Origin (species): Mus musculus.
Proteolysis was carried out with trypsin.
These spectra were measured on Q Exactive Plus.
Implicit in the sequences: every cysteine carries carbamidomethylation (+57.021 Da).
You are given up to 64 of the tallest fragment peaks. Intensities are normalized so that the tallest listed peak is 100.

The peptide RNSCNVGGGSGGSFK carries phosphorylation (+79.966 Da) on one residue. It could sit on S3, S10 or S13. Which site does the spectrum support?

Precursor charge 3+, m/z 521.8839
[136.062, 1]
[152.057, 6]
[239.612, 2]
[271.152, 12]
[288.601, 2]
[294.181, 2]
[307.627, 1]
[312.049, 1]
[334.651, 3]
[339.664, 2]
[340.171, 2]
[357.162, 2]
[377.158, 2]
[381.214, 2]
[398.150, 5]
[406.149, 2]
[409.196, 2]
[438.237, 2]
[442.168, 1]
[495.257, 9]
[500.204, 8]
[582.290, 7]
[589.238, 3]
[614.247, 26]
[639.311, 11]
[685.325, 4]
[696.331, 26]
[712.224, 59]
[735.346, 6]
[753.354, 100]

y8 at 696.331, b5 at 712.224 and y9 at 753.354 can be explained by S3 but not by S10. A modification at S3 accounts for y8 at 696.331, b5 at 712.224 and y9 at 753.354, whereas one at S13 does not. With the modification at S3, the peptide reads RNS(ph)CNVGGGSGGSFK.

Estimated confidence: 0.99
Fragment assignments:
271.152 b2
294.181 y2
307.627 b5-H3PO4++
339.664 y8-H2O++
340.171 b3-H3PO4
357.162 b6-H3PO4++
381.214 y3
406.149 b6++
438.237 y4
495.257 y5
500.204 b4-H3PO4
582.290 y6
614.247 b5-H3PO4
639.311 y7
696.331 y8
712.224 b5
735.346 y9-H2O
753.354 y9